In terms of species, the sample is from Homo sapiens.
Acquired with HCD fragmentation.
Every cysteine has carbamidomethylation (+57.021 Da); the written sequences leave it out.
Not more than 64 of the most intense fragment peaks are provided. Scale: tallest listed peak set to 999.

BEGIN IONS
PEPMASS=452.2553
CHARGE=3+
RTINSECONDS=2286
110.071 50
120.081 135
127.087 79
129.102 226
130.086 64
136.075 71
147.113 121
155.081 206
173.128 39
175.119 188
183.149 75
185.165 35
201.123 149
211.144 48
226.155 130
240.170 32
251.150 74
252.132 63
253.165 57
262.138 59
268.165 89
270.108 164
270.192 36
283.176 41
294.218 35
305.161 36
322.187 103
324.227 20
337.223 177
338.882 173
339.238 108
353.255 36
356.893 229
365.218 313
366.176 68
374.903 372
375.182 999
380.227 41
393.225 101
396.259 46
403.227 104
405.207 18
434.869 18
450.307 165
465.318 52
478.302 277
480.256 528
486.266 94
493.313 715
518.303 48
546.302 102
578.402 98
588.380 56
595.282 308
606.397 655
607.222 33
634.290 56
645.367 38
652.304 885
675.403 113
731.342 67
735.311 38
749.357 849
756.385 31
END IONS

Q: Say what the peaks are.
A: y1 175.119 | y2 322.187 | y3 393.225 | y4 480.256 | y5 595.282 | y6 652.304 | y7 749.357 | y7++ 375.182 | b2 226.155 | b3 283.176 | b4 380.227 | b5 493.313 | b6 606.397 | y2-NH3 305.161 | y6-H2O 634.290 | y7-H2O 731.342 | y7-H2O++ 366.176 | a5 465.318 | a6 578.402 | internal PG-CO 127.087 | internal PG 155.081 | internal PL-CO 183.149 | internal PL 211.144 | internal PGP 252.132 | internal GPL 268.165 | internal PGD 270.108 | internal PLL 324.227 | internal PGPL 365.218 | internal PGPLL 478.302 | imm. F 120.081

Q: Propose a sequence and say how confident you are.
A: KPGPLLPGDSAFR
Certainty: 99%

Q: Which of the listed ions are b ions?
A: b2, b3, b4, b5 and b6.

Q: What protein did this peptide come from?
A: DNA polymerase subunit gamma-2 (POLG2, Q9UHN1), residues 134 to 146.

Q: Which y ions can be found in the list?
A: y1, y2, y3, y4, y5, y6 and y7.

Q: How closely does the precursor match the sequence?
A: We calculate m/z 452.2541, so the error is +2.6 ppm.